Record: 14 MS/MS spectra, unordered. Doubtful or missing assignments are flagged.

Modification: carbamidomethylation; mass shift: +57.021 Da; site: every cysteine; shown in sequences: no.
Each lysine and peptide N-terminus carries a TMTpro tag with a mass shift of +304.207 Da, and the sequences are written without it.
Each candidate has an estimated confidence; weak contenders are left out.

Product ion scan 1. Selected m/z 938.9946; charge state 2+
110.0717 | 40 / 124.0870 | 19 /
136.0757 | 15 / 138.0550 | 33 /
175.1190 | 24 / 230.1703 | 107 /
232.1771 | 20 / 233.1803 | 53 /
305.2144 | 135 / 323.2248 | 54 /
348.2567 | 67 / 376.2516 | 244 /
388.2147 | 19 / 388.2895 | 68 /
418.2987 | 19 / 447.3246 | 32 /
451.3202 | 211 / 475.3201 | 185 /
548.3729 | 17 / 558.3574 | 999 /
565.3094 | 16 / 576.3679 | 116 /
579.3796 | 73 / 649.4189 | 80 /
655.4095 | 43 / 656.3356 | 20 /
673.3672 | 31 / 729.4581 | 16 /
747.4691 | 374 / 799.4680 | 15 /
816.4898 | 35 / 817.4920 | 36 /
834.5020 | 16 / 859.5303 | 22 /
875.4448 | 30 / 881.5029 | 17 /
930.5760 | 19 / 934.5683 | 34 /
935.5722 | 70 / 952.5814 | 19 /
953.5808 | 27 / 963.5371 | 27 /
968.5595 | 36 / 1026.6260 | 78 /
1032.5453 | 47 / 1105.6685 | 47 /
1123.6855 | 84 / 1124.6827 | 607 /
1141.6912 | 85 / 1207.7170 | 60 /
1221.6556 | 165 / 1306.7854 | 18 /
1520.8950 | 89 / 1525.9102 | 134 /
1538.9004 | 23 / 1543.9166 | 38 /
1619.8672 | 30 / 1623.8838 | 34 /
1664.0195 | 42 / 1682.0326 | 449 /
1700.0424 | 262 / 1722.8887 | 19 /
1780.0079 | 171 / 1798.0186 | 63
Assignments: -
Likeliest peptide: unassigned

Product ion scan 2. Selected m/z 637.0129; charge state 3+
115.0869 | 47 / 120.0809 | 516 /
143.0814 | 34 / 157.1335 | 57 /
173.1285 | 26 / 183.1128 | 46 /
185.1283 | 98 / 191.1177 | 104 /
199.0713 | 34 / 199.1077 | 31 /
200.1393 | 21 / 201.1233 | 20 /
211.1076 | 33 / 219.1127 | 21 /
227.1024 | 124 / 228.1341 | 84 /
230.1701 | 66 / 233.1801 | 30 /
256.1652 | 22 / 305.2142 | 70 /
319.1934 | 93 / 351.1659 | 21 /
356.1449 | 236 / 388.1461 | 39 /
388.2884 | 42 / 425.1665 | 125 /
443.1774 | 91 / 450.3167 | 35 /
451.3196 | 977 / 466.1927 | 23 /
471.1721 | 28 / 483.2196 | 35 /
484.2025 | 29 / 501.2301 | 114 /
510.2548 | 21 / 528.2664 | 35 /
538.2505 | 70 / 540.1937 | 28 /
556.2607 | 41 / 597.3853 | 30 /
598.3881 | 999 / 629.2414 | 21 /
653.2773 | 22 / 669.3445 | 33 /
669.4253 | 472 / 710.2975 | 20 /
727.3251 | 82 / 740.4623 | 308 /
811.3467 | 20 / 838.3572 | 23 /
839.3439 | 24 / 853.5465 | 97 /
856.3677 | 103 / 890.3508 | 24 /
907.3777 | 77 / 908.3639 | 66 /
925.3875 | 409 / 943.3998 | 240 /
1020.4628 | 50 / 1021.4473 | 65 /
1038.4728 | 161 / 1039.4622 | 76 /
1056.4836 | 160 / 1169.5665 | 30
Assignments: -
Likeliest peptide: unidentified

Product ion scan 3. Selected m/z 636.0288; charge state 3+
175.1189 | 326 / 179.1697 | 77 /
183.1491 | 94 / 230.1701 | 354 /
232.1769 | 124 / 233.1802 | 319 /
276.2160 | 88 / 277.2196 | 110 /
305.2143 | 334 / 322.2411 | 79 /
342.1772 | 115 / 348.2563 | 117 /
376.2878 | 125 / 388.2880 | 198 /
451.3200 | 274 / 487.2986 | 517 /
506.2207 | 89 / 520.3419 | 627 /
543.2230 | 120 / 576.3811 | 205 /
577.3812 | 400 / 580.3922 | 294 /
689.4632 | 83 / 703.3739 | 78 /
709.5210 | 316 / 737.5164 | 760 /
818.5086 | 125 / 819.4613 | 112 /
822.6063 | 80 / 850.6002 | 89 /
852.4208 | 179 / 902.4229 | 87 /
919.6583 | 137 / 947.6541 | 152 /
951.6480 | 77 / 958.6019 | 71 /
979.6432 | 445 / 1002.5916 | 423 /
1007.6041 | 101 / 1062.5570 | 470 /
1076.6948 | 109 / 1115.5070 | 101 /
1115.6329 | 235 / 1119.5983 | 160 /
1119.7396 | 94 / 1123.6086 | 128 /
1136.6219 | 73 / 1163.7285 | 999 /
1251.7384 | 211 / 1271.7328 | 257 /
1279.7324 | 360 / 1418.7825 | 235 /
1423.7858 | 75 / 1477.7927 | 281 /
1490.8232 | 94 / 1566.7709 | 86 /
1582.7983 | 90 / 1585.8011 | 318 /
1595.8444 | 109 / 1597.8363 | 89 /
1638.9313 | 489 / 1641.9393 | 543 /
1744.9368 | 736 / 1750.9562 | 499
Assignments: -
Likeliest peptide: unassigned

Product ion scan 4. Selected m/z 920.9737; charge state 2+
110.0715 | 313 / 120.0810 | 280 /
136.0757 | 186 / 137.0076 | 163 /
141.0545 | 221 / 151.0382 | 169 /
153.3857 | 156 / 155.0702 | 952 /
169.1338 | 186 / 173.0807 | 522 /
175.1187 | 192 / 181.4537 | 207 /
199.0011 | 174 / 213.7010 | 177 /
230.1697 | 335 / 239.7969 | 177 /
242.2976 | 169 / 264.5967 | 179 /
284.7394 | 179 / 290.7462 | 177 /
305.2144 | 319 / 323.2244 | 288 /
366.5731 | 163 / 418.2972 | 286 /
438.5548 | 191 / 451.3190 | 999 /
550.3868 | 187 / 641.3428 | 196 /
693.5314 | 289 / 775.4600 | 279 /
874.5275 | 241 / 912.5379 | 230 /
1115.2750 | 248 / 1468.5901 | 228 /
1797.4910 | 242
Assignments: -
Likeliest peptide: no confident match

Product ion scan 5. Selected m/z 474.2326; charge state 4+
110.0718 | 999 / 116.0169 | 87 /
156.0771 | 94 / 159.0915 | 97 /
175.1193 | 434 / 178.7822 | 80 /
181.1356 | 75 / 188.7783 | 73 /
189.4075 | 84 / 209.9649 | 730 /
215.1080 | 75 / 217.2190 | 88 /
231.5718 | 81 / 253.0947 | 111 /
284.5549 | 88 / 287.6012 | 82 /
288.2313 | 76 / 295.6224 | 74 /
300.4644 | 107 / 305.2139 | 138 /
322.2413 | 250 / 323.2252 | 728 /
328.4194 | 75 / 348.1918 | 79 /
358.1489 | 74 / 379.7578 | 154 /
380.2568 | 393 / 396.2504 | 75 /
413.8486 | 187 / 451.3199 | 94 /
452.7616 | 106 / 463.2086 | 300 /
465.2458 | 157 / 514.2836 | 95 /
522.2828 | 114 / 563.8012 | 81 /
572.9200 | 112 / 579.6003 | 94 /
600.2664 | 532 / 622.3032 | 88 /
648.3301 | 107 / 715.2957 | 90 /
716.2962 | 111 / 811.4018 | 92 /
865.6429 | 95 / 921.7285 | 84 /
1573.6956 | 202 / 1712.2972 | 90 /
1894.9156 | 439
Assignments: -
Likeliest peptide: no confident match

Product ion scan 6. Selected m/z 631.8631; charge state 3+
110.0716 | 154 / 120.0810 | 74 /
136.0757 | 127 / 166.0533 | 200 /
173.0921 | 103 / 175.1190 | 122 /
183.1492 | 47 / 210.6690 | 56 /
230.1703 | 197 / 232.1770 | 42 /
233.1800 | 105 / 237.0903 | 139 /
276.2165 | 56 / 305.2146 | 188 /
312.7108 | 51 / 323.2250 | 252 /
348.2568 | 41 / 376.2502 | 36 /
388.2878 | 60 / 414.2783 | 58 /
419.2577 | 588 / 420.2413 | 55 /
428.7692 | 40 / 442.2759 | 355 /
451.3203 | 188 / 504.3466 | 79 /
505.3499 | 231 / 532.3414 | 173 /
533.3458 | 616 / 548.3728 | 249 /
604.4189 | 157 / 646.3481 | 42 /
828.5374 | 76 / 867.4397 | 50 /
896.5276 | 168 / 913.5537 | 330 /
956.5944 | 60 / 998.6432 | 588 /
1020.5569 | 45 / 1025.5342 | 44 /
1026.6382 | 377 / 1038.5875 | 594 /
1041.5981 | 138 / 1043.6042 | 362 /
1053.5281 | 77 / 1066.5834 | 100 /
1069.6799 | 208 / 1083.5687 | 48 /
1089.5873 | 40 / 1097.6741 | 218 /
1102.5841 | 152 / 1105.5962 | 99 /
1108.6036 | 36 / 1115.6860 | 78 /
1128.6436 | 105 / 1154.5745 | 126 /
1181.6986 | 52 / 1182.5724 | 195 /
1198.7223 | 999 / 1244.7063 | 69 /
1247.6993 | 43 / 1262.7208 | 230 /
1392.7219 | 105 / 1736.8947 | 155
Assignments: -
Likeliest peptide: none found

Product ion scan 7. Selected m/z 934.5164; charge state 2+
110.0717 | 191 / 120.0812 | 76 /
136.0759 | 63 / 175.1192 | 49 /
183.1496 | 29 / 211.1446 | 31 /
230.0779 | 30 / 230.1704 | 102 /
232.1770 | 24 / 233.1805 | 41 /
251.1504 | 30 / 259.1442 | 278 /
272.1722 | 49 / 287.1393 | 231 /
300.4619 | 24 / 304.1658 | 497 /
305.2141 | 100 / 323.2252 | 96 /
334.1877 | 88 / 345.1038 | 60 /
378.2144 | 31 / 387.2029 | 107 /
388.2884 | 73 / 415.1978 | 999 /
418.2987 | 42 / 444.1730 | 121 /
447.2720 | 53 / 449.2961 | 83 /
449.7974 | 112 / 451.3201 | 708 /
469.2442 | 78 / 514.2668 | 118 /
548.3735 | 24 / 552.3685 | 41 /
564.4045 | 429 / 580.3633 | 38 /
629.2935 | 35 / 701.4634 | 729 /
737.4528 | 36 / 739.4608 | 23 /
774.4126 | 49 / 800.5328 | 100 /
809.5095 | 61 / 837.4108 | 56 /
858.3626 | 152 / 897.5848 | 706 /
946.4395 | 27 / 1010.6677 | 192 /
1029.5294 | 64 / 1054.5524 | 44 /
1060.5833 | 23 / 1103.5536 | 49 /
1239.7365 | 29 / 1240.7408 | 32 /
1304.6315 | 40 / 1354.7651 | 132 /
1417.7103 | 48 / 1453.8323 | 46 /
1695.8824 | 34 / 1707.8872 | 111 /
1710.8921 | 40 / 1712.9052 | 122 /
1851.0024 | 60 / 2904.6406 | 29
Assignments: -
Likeliest peptide: no reliable match

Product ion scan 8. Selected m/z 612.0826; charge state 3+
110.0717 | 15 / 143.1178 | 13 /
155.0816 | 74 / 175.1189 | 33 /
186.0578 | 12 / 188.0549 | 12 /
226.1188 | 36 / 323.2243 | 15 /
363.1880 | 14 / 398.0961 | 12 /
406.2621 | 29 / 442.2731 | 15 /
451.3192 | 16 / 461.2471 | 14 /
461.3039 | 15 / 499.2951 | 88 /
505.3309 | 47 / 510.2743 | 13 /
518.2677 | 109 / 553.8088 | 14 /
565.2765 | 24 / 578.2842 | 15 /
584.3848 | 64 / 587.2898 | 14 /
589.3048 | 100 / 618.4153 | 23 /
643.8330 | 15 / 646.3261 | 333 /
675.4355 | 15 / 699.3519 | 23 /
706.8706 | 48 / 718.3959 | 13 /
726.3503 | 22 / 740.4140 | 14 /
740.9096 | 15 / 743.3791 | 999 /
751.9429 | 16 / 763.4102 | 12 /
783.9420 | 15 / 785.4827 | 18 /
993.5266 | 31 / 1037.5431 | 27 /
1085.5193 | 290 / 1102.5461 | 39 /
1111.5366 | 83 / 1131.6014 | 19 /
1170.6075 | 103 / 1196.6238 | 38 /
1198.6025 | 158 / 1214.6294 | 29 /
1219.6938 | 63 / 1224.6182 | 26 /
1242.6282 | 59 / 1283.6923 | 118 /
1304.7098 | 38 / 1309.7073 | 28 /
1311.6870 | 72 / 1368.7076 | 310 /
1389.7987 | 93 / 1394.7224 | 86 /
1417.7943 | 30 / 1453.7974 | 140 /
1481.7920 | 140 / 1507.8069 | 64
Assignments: -
Likeliest peptide: unassigned

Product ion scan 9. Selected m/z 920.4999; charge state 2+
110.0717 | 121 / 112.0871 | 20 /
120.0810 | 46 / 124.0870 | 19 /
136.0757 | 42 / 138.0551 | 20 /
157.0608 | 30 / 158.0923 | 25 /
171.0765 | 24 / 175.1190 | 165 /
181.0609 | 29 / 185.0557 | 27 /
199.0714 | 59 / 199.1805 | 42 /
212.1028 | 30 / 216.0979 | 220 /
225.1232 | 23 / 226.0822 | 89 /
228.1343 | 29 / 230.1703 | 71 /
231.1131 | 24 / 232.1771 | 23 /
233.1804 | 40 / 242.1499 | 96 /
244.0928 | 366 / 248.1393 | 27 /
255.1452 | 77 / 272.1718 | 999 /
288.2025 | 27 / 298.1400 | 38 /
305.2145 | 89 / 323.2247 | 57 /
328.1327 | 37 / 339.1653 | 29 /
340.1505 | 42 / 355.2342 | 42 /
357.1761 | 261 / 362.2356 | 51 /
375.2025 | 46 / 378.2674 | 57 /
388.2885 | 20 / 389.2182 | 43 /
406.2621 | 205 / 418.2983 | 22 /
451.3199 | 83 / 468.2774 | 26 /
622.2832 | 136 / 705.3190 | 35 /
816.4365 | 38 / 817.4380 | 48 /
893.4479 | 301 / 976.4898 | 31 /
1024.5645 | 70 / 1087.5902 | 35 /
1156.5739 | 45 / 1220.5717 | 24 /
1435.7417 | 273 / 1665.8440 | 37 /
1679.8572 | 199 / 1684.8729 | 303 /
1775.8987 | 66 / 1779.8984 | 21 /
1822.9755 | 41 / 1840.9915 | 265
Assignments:
* 175.1190 = y1
* 272.1718 = y2
* 816.4365 = y7
* 1087.5902 = y10
* 406.2621 = b1
* 1024.5645 = b7
* 158.0923 = y1-17
* 255.1452 = y2-17
* 378.2674 = a1
* 112.0871 = imm R-17
* 120.0810 = imm F
* 136.0757 = imm Y
* 305.2145 = cleaved tag
Likeliest peptide: TPSYTGIPNFSVPR
Confidence in the match: 80%

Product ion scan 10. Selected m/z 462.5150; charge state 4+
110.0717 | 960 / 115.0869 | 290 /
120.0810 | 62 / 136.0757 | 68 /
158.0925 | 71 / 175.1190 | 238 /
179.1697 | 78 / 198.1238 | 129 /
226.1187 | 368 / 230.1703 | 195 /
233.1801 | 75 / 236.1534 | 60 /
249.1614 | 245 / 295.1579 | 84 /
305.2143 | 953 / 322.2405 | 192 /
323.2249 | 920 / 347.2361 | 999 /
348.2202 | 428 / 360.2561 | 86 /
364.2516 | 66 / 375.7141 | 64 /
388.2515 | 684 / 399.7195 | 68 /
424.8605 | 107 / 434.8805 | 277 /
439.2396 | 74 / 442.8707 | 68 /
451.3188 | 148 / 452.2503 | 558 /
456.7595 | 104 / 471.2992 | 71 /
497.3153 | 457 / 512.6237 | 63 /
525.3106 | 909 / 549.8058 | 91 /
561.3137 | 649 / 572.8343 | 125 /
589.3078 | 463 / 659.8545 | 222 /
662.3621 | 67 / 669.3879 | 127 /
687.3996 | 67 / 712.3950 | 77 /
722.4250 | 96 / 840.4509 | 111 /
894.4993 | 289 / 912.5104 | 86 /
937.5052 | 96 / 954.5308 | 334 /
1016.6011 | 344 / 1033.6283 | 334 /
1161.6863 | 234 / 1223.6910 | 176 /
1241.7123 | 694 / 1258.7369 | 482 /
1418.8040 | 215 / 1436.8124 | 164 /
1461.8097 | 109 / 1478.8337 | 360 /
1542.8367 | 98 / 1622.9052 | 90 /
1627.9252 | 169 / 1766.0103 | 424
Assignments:
* 451.3188 = y1
* 669.3879 = y3
* 399.7195 = y4(2+)
* 954.5308 = y5
* 525.3106 = b6(2+)
* 937.5052 = y5-17
* 712.3950 = y9-18(2+)
* 305.2143 = cleaved tag
Likeliest peptide: TCTLLREMSK
Confidence in the match: 45%

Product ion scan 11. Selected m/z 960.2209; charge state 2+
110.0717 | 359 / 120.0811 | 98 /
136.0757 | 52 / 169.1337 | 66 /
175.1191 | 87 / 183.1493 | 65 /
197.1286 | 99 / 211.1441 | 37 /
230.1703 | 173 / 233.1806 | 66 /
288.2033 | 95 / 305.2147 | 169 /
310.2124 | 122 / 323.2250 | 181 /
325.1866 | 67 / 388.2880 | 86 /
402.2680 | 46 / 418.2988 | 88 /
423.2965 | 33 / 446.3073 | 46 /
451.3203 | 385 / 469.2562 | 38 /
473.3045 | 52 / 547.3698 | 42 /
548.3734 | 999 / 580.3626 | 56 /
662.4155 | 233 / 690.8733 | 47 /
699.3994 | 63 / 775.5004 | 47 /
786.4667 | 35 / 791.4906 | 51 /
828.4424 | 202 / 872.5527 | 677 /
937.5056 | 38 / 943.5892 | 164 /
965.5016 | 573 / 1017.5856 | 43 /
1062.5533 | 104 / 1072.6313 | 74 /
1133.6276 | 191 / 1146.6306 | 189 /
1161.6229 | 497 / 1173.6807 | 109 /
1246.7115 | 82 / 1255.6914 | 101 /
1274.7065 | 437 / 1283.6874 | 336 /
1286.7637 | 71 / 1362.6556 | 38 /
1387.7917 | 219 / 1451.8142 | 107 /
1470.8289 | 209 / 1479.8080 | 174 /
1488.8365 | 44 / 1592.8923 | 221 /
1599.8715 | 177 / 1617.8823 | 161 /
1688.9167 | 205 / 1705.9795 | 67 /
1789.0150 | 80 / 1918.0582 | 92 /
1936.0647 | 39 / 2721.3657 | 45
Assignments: -
Likeliest peptide: unknown

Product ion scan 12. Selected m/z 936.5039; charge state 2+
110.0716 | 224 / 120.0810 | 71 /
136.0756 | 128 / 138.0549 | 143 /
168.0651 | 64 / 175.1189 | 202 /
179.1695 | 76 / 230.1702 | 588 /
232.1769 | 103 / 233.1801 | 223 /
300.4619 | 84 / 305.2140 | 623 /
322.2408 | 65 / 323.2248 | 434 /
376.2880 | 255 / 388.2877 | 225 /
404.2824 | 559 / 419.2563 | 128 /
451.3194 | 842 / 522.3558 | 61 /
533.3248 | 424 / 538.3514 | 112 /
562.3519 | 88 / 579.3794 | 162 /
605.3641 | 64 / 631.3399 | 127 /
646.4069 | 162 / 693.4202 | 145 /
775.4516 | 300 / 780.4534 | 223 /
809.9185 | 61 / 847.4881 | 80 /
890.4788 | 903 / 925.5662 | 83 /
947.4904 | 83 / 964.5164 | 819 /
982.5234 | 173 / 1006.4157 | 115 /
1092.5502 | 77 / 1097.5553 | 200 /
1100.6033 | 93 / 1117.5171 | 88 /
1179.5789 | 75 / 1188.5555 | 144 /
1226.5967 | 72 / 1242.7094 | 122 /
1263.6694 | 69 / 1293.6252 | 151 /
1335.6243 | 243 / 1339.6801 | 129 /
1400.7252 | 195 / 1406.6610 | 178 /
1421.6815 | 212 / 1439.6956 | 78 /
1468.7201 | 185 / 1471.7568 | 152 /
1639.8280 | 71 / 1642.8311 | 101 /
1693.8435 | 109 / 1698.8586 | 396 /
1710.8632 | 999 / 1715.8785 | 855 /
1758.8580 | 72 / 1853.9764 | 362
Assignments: -
Likeliest peptide: none found

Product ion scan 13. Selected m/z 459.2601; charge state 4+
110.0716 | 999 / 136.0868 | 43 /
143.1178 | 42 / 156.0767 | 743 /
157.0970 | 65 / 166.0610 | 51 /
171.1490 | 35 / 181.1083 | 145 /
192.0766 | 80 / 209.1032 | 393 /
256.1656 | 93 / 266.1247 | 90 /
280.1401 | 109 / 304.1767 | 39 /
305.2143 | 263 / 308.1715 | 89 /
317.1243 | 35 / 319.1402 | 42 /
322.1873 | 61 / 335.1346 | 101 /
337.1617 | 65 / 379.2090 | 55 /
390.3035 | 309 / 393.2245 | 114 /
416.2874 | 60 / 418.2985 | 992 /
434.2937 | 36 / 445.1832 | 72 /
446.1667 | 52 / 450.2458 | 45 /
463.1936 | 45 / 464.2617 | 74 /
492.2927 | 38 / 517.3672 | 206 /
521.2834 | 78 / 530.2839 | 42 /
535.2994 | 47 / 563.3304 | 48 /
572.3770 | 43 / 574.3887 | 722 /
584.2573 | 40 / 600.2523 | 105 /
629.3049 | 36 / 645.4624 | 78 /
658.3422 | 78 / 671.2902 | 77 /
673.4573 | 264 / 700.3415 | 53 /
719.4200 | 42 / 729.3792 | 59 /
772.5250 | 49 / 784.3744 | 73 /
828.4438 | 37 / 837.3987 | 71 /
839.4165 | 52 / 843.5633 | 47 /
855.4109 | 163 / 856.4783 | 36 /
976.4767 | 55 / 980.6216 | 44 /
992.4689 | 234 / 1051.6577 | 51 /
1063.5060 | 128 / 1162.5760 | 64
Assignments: -
Likeliest peptide: no peptide assigned

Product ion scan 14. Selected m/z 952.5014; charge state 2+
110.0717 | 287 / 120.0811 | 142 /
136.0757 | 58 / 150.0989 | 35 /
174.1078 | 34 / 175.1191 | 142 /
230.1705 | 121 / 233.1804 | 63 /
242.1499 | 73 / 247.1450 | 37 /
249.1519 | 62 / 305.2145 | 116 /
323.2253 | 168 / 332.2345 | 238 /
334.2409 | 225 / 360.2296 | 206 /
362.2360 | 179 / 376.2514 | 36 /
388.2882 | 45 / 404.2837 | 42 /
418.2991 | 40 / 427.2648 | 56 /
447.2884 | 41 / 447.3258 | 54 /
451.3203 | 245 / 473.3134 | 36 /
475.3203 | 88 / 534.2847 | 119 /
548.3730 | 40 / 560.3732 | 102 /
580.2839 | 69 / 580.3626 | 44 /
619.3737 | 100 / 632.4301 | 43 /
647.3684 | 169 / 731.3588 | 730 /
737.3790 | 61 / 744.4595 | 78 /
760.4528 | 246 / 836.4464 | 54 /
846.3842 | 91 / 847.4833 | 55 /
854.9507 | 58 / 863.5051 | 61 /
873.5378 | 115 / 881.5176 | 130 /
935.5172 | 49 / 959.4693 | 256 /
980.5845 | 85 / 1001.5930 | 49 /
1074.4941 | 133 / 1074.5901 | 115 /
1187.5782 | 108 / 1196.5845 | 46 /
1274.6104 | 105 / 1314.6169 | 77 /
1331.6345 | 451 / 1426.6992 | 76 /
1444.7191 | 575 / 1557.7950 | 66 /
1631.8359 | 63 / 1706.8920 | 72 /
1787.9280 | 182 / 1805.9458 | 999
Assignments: -
Likeliest peptide: no confident match

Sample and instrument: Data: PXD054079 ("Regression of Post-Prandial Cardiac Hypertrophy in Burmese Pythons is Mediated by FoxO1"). The biological source of the sample is Python bivittatus. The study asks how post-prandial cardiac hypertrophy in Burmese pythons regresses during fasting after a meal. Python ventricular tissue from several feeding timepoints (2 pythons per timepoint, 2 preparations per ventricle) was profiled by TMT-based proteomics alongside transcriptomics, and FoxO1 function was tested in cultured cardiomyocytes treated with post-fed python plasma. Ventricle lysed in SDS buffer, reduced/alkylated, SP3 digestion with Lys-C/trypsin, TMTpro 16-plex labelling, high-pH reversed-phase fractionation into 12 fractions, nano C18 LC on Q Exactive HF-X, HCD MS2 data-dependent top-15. Enzyme: trypsin. Mass spectrometer: Q Exactive HF-X. Charge deconvolution was applied to those fragments whose charge was readable.